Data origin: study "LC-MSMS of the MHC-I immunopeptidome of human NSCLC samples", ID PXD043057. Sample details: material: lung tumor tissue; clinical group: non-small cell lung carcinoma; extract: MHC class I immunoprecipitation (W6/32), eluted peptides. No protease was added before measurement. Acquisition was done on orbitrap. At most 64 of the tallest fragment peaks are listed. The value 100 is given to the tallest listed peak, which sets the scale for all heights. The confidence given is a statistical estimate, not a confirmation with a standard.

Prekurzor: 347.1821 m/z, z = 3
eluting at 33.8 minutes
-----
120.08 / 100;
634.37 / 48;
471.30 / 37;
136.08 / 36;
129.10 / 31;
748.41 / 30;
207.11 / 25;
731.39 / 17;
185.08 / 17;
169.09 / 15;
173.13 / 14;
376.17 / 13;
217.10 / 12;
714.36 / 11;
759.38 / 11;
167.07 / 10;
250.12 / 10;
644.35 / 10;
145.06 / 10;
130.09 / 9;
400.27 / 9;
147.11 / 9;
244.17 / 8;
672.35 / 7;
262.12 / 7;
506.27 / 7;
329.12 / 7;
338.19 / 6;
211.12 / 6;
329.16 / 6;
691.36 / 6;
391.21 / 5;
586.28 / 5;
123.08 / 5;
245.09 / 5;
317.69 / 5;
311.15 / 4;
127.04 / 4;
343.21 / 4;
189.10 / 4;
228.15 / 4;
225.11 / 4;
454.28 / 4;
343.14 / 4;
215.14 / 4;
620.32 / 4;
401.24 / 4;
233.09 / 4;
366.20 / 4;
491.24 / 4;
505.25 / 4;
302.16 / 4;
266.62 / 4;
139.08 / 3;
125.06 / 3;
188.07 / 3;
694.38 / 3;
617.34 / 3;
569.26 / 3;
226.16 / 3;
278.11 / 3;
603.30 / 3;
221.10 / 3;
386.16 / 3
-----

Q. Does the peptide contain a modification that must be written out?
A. Modifications to report: none.

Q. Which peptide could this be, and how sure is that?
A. GSFNYARPK
Posterior probability: 99%
Close rivals: nothing close

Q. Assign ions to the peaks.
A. immonium F (120.08), y1-18 (129.10), y1-17 (130.09), immonium Y (136.08), b2 (145.06), y1 (147.11), y2-18 (226.16), int. AR (228.15), y2 (244.17), int. NY-28 (250.12), int. FN (262.12), int. NY (278.11), y5^2 (317.69), y6-17^2 (366.20), int. YAR (391.21), y3 (400.27), y4-17 (454.28), y4 (471.30), int. NYAR (505.25), y5-17 (617.34), y5 (634.37), y6-17 (731.39), y6 (748.41)

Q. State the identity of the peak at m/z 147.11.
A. Peak at m/z 147.11, assigned y1: the last residue (K), charge 1+.